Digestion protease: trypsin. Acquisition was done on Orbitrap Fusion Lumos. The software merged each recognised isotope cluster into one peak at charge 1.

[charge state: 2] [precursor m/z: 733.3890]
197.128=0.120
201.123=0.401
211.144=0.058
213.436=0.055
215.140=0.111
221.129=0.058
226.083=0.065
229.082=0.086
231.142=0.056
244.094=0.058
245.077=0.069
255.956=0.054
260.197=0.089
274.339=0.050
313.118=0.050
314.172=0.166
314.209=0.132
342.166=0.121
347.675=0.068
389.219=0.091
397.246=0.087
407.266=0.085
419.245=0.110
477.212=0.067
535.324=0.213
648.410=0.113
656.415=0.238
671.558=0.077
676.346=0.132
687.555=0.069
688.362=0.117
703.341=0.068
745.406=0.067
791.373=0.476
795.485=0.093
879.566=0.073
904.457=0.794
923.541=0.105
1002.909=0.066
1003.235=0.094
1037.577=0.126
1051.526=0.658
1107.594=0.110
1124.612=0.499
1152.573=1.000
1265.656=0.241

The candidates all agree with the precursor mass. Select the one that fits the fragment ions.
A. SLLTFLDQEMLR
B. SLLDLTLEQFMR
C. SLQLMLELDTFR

Pick A, SLLTFLDQEMLR. In terms of matched b and y ions, the counts are 9 for A, 4 for B and 2 for C.

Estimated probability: 0.99
Peak annotations: 197.128 (internal-LT-H2O) | 201.123 (b2) | 215.140 (internal-LT) | 244.094 (internal-DQ) | 314.209 (b3) | 397.246 (b4-H2O) | 419.245 (y3) | 676.346 (y5) | 791.373 (y6) | 904.457 (y7) | 1051.526 (y8) | 1152.573 (y9) | 1265.656 (y10)